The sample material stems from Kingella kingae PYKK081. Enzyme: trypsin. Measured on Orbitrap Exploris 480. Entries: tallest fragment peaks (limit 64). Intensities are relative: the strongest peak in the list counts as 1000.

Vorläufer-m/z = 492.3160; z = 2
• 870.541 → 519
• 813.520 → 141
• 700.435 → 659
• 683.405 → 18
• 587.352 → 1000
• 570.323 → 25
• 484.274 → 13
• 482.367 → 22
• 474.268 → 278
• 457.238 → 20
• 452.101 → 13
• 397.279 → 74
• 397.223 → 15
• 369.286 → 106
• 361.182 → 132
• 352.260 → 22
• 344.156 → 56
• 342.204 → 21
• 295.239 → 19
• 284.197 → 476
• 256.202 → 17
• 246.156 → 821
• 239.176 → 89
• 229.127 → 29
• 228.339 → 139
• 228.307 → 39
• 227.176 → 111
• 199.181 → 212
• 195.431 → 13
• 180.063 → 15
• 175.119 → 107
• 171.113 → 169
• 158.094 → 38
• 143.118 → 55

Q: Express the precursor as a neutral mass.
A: The neutral mass is 982.617 Da, from (m/z − 1.00728) × 2.

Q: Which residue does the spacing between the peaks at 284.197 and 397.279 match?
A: The separation is 113.082, consistent with leucine or isoleucine (L/I) at residue mass 113.084.

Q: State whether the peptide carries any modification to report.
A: Nope.

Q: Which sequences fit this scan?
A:
  LGLILLDAR (very strong, 99%)

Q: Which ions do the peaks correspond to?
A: 143.118 (a2+), 158.094 (y1-NH3+), 171.113 (b2+), 175.119 (y1+), 199.181 (internal-LI-CO), 227.176 (internal-LI), 229.127 (y2-NH3+), 246.156 (y2+), 256.202 (a3+), 284.197 (b3+), 342.204 (internal-LLD), 344.156 (y3-NH3+), 361.182 (y3+), 369.286 (a4+), 397.279 (b4+), 457.238 (y4-NH3+), 474.268 (y4+), 570.323 (y5-NH3+), 587.352 (y5+), 683.405 (y6-NH3+), 700.435 (y6+), 813.520 (y7+), 870.541 (y8+)